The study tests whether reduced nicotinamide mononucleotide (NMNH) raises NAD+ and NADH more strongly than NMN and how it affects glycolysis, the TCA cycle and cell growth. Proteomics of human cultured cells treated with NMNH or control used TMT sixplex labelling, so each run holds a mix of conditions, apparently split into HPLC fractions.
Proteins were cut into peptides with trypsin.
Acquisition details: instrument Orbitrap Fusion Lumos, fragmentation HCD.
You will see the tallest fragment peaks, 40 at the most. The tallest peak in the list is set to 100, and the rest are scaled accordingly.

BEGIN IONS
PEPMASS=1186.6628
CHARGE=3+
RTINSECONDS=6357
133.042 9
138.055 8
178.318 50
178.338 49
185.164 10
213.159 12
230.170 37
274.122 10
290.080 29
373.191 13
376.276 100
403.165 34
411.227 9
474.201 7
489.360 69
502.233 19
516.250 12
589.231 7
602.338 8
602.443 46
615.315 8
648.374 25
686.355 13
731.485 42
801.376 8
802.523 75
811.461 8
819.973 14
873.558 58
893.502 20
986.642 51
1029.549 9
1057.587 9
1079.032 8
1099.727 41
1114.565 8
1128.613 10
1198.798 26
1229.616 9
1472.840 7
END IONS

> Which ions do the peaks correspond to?
- 376.276: y1
- 489.360: y2
- 602.443: y3
- 731.485: y4
- 802.523: y5
- 873.558: y6
- 986.642: y7
- 1099.727: y8
- 1198.798: y9
- 213.159: b2
- 373.191: b3
- 502.233: b4
- 615.315: b5
- 686.355: b6
- 801.376: b7
- 1079.032: b18-NH3++
- 185.164: a2
- 274.122: internal LC(cam)
- 290.080: internal C(cam)E
- 403.165: internal LC(cam)E
- 474.201: internal C(cam)ELA
- 516.250: internal LC(cam)EL
- 602.338: internal DK(tmt)E
- 133.042: Imm-C(cam)
- 230.170: whole tag

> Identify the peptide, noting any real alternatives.
VLC(cam)ELADLQDK(tmt)EVGDGTTSVVIIAAELLK(tmt), probability 99%

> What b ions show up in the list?
b2, b3, b4, b5, b6 and b7.

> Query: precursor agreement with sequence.
Calc. m/z 1186.6633, error -0.4 ppm.